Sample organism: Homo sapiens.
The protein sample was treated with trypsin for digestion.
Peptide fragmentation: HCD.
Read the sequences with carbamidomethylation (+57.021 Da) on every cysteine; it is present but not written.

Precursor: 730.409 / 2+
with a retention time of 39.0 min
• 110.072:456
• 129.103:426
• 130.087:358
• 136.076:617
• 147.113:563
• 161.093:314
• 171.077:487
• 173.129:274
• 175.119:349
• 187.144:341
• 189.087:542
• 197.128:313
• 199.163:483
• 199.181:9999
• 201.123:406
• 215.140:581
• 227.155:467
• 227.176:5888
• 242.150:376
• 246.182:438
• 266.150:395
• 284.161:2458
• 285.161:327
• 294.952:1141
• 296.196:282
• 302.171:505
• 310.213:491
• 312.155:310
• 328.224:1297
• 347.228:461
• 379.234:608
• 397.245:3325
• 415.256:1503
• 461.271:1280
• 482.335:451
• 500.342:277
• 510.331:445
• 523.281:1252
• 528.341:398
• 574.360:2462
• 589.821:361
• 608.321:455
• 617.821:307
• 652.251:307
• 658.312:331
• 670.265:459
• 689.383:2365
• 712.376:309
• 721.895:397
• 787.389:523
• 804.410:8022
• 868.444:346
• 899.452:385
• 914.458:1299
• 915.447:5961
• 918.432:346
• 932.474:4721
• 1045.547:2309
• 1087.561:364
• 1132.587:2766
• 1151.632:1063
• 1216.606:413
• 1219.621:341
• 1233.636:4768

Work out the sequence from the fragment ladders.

The neutral mass is 1458.803 Da for the 2+ precursor at m/z 730.409.

y ladder, read from the C-terminal end, beginning with water plus a proton (19.018):
y1 147.113: +128.095 = K
y2 246.182: +99.069 = V
y3 347.228: +101.046 = T
y4 461.271: +114.043 = N
y5 574.360: +113.089 = L/I
y6 689.383: +115.023 = D
y7 804.410: +115.027 = tentatively D
y8 932.474: +128.064 = Q
y9 1045.547: +113.073 = L/I
y10 1132.587: +87.040 = S
y11 1233.636: +101.049 = T
Delta (MH+ - last y): 226.17 = tentatively L/I + L/I

b ladder, starting at 1.007 for a proton, read from the N-terminus:
b2 227.176: +226.169 = tentatively L/I + L/I
b3 328.224: +101.048 = T
b4 415.256: +87.032 = S
b5 528.341: +113.085 = L/I

So far the sequence reads {226.169}TSLQ{115.027}DLNTVK, with masses in place of the unread parts. Leu and Ile weigh the same, so both are written L.

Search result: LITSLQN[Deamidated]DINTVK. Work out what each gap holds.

226.169 Da is LI, whose residues add up to 226.168.
115.027 Da is N[Deamidated], whose residues add up to 115.027.
Total: 1458.793 Da calculated, 1458.803 Da from the precursor.

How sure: 99%
Peak annotations:
- 147.113: y1
- 246.182: y2
- 347.228: y3
- 461.271: y4
- 574.360: y5
- 689.383: y6
- 804.410: y7
- 932.474: y8
- 1045.547: y9
- 523.281: y9^2
- 1132.587: y10
- 1233.636: y11
- 227.176: b2
- 328.224: b3
- 415.256: b4
- 528.341: b5
- 129.103: y1-18
- 130.087: y1-17
- 787.389: y7-17
- 914.458: y8-18
- 915.447: y8-17
- 1216.606: y11-17
- 608.321: y11-18^2
- 310.213: b3-18
- 397.245: b4-18
- 510.331: b5-18
- 868.444: b8-18
- 199.181: a2
- 500.342: a5
- 721.895: p-17^2
- 161.093: internal-TS-28
- 171.077: internal-TS-18
- 173.129: internal-SL-28
- 187.144: internal-IT-28
- 189.087: internal-TS
- 197.128: internal-IT-18
- 201.123: internal-SL
- 215.140: internal-IT
- 242.150: internal-LQ
- 284.161: internal-ITS-18
- 302.171: internal-ITS